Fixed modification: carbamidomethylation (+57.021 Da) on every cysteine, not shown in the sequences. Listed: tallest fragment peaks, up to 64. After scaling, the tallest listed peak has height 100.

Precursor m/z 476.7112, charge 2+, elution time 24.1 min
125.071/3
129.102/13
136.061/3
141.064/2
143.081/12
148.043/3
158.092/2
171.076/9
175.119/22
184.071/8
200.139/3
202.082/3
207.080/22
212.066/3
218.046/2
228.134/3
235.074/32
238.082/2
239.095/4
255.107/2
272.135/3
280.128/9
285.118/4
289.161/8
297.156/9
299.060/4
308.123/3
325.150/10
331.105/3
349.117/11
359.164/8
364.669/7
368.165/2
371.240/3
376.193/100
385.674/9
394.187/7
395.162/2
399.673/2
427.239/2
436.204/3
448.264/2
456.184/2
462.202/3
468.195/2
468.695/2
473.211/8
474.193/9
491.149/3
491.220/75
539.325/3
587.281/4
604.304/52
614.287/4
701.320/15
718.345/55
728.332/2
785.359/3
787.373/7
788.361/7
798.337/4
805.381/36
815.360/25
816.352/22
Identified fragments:
175.119,y1
604.304,y5
718.345,y6
805.381,y7
235.074,b2
349.117,b3
158.092,y1-NH3
587.281,y5-NH3
701.320,y6-NH3
787.373,y7-H2O
394.187,y7-H2O^2+
171.076,b2-CH4SO
285.118,b3-CH4SO
331.105,b3-H2O
207.080,a2
468.195,precursor-NH3^2+
468.695,precursor-NH3^2+ isotope
Candidates:
* M(ox)SNTQAER	0.98
Chemical formula: C35H61N13O16S; Theoretical neutral mass: 951.4080 Da; Precursor mass error: -0.2 ppm; Bond coverage: 4 of 7; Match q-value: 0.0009

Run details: The sample is from Homo sapiens. Sample conditions: material: cancer cell line. Cleaved with trypsin. Run on Q Exactive Plus, fragmented with HCD.